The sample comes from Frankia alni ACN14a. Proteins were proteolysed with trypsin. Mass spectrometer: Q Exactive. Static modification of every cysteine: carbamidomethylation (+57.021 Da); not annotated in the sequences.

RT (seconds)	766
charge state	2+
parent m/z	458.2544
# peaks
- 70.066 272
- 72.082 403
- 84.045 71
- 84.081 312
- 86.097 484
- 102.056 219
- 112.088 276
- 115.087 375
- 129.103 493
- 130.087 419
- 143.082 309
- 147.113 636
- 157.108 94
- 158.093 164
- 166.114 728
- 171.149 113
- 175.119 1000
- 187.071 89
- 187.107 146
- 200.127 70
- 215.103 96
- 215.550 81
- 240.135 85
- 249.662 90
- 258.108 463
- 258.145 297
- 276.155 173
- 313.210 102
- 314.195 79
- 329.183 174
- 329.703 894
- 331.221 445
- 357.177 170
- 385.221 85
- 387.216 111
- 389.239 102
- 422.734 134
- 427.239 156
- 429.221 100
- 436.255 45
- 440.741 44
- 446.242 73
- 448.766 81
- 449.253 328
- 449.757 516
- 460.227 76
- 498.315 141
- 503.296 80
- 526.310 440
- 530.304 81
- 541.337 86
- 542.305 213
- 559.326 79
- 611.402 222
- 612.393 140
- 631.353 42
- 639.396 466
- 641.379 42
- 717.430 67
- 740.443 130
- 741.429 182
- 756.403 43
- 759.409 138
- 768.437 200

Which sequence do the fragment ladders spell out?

Precursor (2+) at m/z 458.2544: neutral mass 914.494 Da.

y ladder from the C-terminus, baseline water + proton = 19.018:
y1 175.119: +156.101 = R
y2 331.221: +156.102 = R
y3 446.242: +115.021 = D
y4 559.326: +113.084 = L/I
Mass difference, last y ion to MH+: 356.18 = an unread stretch

We read the b series from the N-terminus, starting from a proton (1.007):
b2 143.082: +142.075 = tentatively A + A
b3 258.108: +115.026 = D
b4 357.177: +99.069 = V

Putting the steps together: {142.075}DVLDRR. This is not a full sequence. Each L may be isoleucine.

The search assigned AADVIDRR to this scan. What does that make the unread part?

Gap 142.075 -> AA (142.074)
The peptide's calculated mass is 914.493 Da.

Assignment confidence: near certain
Peak labels:
* 72.082 = immonium V
* 86.097 = immonium L/I
* 112.088 = immonium R-NH3
* 115.087 = a2
* 143.082 = b2
* 157.108 = y1-H2O
* 158.093 = y1-NH3
* 175.119 = y1
* 187.071 = int. AD
* 187.107 = int. DV-CO
* 215.103 = int. DV
* 258.108 = b3
* 313.210 = y2-H2O
* 314.195 = y2-NH3
* 329.183 = a4
* 329.703 = y5++
* 331.221 = y2
* 357.177 = b4
* 385.221 = int. IDR
* 387.216 = y6++
* 422.734 = y7++
* 429.221 = y3-NH3
* 446.242 = y3
* 449.253 = p-H2O++
* 542.305 = y4-NH3
* 559.326 = y4
* 641.379 = y5-NH3
* 756.403 = y6-NH3
Probably co-isolated: GRNVVLEK/2 at m/z 457.77, with y1 147.113, y2 276.155, y3 389.239, b4 427.239, b5 526.310, b6 639.396, b7 768.437